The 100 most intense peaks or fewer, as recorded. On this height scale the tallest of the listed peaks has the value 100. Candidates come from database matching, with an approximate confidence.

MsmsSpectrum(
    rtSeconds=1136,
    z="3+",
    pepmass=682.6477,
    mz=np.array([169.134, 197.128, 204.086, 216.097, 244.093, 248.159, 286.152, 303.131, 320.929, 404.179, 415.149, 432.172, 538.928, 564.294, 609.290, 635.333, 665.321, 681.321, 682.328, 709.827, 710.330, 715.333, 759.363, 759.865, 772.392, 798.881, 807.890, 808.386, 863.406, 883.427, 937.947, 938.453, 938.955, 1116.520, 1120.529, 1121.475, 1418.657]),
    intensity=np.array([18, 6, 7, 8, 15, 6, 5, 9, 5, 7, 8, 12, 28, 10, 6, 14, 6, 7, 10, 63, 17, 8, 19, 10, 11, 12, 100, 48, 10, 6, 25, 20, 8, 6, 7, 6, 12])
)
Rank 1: TSNEPVGGSTTDQHASASATK (high, 99%)
Mods: none
Molecular formula: C81H132N26O36
Calculated mass: 2044.9298 Da
Precursor error: -4.1 ppm
Explained intensity: 75%
Bonds covered: 10 of 20
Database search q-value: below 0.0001
Order taken from the database: T1-N3, G7-S9, T11-Q13, S16-A19, T20-K21
Matched peaks: {"248.159": "y(2)", "564.294": "y(6)", "635.333": "y(7)", "772.392": "y(8)", "1116.520": "y(11)", "609.290": "y(12)++", "1418.657": "y(15)", "709.827": "y(15)++", "759.363": "y(16)++", "807.890": "y(17)++", "303.131": "b(3)", "432.172": "b(4)", "883.427": "y(9)-NH3", "798.881": "y(17)-H2O++", "863.406": "y(18)-H2O++", "415.149": "b(4)-NH3", "404.179": "a(4)", "169.134": "internal PV-CO", "197.128": "internal PV", "216.097": "internal NE-CO", "244.093": "internal NE", "710.330": "y(15)++ M+1", "759.865": "y(16)++ M+1", "808.386": "y(17)++ M+1"}

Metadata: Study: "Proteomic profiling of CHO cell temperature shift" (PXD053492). The sample derives from Cricetulus griseus. The sample: strain: CHO-K1 (monoclonal antibody producing); material: cells; medium: SFM-II; treatment: temperature shift to 31 °C. Peptides were generated by digestion with trypsin. The instrument in this experiment was Orbitrap Eclipse; ions were fragmented by HCD.